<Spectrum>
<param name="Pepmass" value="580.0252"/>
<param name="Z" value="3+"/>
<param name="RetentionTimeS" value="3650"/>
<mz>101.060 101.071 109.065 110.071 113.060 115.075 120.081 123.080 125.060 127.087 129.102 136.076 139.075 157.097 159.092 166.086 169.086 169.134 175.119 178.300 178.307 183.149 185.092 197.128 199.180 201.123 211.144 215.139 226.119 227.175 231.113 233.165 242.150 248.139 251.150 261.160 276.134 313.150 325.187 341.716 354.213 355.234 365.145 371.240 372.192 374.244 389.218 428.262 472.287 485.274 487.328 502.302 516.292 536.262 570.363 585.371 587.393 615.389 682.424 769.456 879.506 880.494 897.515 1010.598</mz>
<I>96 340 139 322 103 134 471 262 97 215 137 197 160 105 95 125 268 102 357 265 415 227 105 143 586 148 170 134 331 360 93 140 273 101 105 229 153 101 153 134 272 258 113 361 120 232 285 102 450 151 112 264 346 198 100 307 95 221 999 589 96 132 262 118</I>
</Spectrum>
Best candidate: LLQFLLLQSPLTPVR
Estimated probability: 0.99
Modifications: none; Calculated monoisotopic mass: 1737.0553 Da; Precursor mass error: -0.9 ppm; Intensity explained: 66%; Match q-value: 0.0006; Observed mass: 1737.054 Da; Stretches of unproven order: P13-V14
Matched peaks:
101.071  imm Q
120.081  imm F
157.097  internal-SP-CO
169.134  internal-PV-CO
175.119  y1+
183.149  internal-PL-CO
185.092  internal-SP
197.128  internal-PV
199.180  a2+
211.144  internal-PL
215.139  internal-LT
227.175  b2+
233.165  internal-FL-CO
242.150  internal-LQ
248.139  internal-QF-CO
261.160  internal-FL
276.134  internal-QF
313.150  internal-QSP
341.716  y6++
354.213  y3-NH3+
355.234  b3+
371.240  y3+
374.244  internal-FLL
389.218  internal-LQF
472.287  y4+
485.274  b4-NH3+
487.328  internal-FLLL
502.302  b4+
585.371  y5+
587.393  a5+
615.389  b5+
682.424  y6+
769.456  y7+
879.506  y8-H2O+
880.494  y8-NH3+
897.515  y8+
1010.598  y9+

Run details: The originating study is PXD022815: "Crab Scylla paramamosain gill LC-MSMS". Organism of origin: Scylla paramamosain. Enzyme: trypsin. The instrument was Orbitrap Fusion Lumos, and the fragmentation method was HCD.